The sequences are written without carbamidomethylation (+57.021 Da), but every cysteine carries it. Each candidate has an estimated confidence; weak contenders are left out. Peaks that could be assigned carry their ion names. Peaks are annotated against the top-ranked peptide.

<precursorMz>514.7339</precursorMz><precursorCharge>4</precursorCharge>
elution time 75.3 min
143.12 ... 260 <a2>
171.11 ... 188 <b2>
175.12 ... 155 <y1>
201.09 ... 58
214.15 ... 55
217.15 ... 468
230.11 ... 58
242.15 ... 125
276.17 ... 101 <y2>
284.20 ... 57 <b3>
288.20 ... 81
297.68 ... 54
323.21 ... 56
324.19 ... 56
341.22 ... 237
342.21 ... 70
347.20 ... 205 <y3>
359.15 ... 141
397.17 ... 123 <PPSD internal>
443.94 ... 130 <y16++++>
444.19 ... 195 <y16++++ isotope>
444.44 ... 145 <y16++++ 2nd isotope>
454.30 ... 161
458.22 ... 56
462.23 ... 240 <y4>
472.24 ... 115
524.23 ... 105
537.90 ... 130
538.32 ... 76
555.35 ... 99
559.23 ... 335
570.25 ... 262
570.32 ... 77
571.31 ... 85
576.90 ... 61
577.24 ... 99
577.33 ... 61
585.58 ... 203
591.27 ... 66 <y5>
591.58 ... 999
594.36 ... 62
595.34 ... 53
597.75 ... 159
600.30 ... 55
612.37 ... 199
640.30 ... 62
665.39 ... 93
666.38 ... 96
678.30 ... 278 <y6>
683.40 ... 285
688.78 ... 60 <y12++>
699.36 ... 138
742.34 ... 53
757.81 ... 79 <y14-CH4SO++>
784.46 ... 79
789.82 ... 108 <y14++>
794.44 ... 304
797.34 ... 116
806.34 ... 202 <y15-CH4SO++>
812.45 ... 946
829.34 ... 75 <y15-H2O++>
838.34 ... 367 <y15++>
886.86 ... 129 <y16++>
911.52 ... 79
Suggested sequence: LGLPPSDISEM[+15.9949]LASEDATR + a calcium ion in place of two protons (+37.947 Da) (site open), probable, 90%
Source protein: Putative anaerobic ribonucleoside-triphosphate reductase (NVIE_020280, A0A060HM85); Protein's organism: Nitrososphaera viennensis; Neutral mass: 2054.906 Da

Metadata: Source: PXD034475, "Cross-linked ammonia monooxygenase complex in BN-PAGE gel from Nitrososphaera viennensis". Material from Nitrososphaera viennensis EN76 was analysed. Sample conditions: strain: EN76; material: membrane protein complex (ammonia monooxygenase band); treatment: DSSO cross-linking; medium: freshwater medium with ammonium chloride and pyruvate, continuous culture; extract: DDM membrane extract, BN-PAGE band 7. Proteolytic enzyme: trypsin. Instrument used: Q Exactive HF. Fragmentation used: HCD.